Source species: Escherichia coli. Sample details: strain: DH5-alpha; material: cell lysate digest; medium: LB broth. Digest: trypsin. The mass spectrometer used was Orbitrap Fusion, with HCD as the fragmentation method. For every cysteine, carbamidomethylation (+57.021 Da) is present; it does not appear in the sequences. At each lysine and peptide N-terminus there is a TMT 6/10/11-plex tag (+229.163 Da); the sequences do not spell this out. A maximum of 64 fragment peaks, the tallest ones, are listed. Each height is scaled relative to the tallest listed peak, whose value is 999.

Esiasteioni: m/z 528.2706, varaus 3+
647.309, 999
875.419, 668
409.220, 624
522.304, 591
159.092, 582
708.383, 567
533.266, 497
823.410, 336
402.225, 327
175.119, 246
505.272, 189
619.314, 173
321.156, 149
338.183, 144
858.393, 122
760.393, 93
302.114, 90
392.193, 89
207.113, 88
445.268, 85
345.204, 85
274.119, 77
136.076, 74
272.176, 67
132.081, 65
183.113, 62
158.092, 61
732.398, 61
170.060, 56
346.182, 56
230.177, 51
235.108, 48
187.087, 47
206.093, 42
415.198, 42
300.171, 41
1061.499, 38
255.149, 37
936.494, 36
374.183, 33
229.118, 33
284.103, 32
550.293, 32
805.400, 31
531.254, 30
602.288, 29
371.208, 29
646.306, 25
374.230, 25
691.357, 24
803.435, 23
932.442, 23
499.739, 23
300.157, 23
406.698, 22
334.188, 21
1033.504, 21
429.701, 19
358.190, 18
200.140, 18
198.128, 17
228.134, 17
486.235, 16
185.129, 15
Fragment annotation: 175.119 y1; 338.183 y2; 409.220 y3; 522.304 y4; 708.383 y5; 823.410 y6; 936.494 y7; 345.204 b1; 402.225 b2; 533.266 b3; 647.309 b4; 760.393 b5; 875.419 b6; 1061.499 b7; 158.092 y1-NH3; 321.156 y2-NH3; 392.193 y3-NH3; 691.357 y5-NH3; 346.182 y5-NH3(2+); 805.400 y6-H2O; 1033.504 y8-NH3; 858.393 b6-NH3; 374.230 a2; 505.272 a3; 619.314 a4; 732.398 a5; 185.129 int(LA); 200.140 int(NL-CO); 207.113 int(AY-CO); 228.134 int(NL); 229.118 int(LD); 235.108 int(AY); 272.176 int(WL-CO); 274.119 int(DW-CO); 300.171 int(WL); 302.114 int(DW); 371.208 int(WLA); 415.198 int(LDW); 486.235 int(DWLA); 136.076 Y immonium; 159.092 W immonium
First choice: DGMNLDWLAYR (0.99)
Modifications: only the fixed ones
Error: +5.5 ppm
Explained intensity: 90%
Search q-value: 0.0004
Organism: Escherichia coli
Precursor neutral mass: 1581.790 Da
Order not shown by the fragments: none